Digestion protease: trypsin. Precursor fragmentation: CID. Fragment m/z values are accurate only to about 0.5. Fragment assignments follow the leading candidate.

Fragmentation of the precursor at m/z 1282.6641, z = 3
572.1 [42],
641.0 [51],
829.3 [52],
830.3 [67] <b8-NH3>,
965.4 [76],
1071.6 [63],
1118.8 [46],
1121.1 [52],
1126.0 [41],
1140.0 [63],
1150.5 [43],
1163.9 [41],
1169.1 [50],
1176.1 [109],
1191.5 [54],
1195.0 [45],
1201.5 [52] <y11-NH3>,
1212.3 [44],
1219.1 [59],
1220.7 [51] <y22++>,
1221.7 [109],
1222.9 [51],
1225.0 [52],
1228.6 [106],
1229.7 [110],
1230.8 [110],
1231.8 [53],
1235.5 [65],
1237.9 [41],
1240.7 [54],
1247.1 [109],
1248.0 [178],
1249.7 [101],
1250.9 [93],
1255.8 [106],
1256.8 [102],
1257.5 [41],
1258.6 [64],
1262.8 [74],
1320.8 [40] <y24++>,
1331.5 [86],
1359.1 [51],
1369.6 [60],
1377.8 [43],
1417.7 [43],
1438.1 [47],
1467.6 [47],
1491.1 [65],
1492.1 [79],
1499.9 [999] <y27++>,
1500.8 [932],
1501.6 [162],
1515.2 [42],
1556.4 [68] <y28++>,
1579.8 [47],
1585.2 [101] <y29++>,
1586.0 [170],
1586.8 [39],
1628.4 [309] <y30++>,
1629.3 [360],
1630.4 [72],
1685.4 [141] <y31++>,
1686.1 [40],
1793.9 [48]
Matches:
#1 C(+57.02)TNTISGIPFNSISLVNVYRPGVHC(+57.02)ADVEVIATLK isolated at M+1 (40%)
#2 something else (60%)